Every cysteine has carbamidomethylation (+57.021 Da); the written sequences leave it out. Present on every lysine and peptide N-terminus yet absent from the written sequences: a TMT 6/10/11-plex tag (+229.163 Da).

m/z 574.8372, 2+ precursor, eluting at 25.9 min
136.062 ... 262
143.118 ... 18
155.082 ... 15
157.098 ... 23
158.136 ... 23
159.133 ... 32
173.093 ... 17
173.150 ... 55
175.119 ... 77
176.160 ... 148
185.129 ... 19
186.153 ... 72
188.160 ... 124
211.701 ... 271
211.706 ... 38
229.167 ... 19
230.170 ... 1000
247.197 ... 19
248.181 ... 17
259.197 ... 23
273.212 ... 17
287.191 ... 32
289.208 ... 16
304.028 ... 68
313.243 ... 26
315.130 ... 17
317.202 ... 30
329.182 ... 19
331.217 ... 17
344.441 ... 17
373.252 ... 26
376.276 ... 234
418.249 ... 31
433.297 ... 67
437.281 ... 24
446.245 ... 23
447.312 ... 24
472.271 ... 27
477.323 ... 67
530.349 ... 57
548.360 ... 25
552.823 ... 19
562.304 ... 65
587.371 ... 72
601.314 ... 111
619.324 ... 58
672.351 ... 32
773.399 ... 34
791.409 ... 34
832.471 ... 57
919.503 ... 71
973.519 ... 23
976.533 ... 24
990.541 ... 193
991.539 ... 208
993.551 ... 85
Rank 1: STGSGPGK
ID confidence: high, 99%
Modifications: only the fixed ones; Elemental formula: C43[13C]8H87N11[15N]2O16; Monoisotopic mass: 1147.6603 Da; Error: -0.4 ppm; Explained intensity: 43%; Backbone bonds with an ion: 6 of 7; Source protein: Ubiquitin-associated protein 2 (Ubap2, Q91VX2); Protein's organism: Mus musculus; Precursor neutral mass: 1147.660 Da; Residues the ladder does not order: G3-S4
What each peak is:
230.170: cleaved tag
376.276: y1
601.314: b5-18
587.371: y4
433.297: y2
562.304: b4
619.324: b5
530.349: y3
832.471: y7
773.399: b7
418.249: b2
317.202: b1
289.208: a1

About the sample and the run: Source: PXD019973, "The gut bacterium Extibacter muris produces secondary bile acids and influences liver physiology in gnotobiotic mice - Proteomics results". Source organism: Mus musculus. Experimental condition: material: liver. Cleaved with trypsin. Spectra were acquired on Q Exactive HF.